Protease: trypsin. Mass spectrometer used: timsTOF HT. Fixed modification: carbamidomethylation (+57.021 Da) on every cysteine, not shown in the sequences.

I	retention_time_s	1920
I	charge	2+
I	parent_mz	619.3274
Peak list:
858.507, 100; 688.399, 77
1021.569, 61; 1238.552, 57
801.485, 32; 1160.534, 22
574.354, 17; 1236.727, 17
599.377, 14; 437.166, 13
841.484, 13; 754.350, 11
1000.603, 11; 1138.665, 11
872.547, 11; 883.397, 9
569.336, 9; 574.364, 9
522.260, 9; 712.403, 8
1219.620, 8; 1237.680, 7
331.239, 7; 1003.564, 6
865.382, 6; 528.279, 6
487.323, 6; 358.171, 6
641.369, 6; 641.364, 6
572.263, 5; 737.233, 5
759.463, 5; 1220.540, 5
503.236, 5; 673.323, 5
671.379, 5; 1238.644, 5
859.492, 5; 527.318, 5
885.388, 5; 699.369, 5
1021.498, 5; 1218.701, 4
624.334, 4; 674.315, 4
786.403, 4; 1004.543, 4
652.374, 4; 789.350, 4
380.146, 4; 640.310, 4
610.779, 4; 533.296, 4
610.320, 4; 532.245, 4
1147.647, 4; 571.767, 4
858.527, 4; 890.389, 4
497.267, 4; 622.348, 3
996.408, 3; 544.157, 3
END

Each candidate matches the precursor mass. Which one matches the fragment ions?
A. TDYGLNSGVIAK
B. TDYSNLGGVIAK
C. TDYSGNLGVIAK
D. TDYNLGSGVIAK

A, i.e. TDYGLNSGVIAK.

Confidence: 0.99
Annotation: 331.239 is y3, 358.171 is internal-NSGV, 380.146 is b3, 437.166 is b4, 487.323 is y5, 532.245 is b5-H2O, 574.354 is y6, 610.320 is precursor-H2O^2, 671.379 is y7-NH3, 688.399 is y7, 801.485 is y8, 841.484 is y9-NH3, 858.507 is y9, 890.389 is b9-NH3, 1003.564 is y10-H2O, 1004.543 is y10-NH3, 1021.569 is y10